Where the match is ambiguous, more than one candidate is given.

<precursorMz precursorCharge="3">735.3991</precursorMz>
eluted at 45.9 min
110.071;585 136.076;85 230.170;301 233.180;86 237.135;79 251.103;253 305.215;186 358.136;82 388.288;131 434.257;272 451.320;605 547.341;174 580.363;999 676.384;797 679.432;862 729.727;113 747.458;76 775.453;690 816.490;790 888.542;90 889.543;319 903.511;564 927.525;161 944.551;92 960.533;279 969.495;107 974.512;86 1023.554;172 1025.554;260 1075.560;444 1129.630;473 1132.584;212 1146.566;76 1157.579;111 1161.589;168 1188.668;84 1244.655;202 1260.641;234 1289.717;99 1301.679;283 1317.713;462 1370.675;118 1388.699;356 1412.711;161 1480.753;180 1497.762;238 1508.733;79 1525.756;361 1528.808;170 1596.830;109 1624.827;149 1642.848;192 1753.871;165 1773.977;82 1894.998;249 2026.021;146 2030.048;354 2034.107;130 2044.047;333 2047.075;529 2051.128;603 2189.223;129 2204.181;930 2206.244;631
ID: (+304.21)-ELEVQGN(+0.98)GQQHVEK(+304.21)
Confidence in the match: confident, 99%
Competing matches: none
Modifications: a TMTpro tag on the N-terminus, deamidation on N7 and a TMTpro tag on K14
Formula: C82[13C]14H156N22[15N]4O32
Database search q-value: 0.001
Source protein: Plexin-A2 (Plxna2, D3ZWP6)
Neutral mass: 2203.175 Da
Order not shown by the fragments: none
Ions assigned:
m/z 451.32: y(1)
m/z 580.36: y(2)
m/z 679.43: y(3)
m/z 816.49: y(4)
m/z 944.55: y(5)
m/z 1129.63: y(7)
m/z 1244.66: y(8)
m/z 1301.68: y(9)
m/z 1528.81: y(11)
m/z 434.26: b(1)
m/z 547.34: b(2)
m/z 676.38: b(3)
m/z 775.45: b(4)
m/z 903.51: b(5)
m/z 960.53: b(6)
m/z 1075.56: b(7)
m/z 1132.58: b(8)
m/z 1260.64: b(9)
m/z 1388.70: b(10)
m/z 1525.76: b(11)
m/z 1624.83: b(12)
m/z 1753.87: b(13)
m/z 927.53: y(5)-17
m/z 1412.71: y(10)-17
m/z 1508.73: b(11)-17
m/z 747.46: a(4)
m/z 1497.76: a(11)
m/z 1596.83: a(12)
m/z 729.73: parent-17^3+
m/z 2204.18: parent
m/z 237.14: HV internal
m/z 358.14: QGN(+0.98)G internal
m/z 110.07: imm(H)
m/z 305.22: whole tag

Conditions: Taxonomy: Rattus norvegicus. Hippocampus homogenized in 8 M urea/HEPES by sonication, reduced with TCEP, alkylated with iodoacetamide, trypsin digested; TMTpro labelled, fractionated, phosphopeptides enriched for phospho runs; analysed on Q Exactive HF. Recorded for this sample: material: hippocampus; time: young adult (8 weeks old at start); tmt mix: ethanol gavage and water gavage rats; fraction: 12. The digest was prepared with trypsin. Analysis was carried out on Q Exactive HF.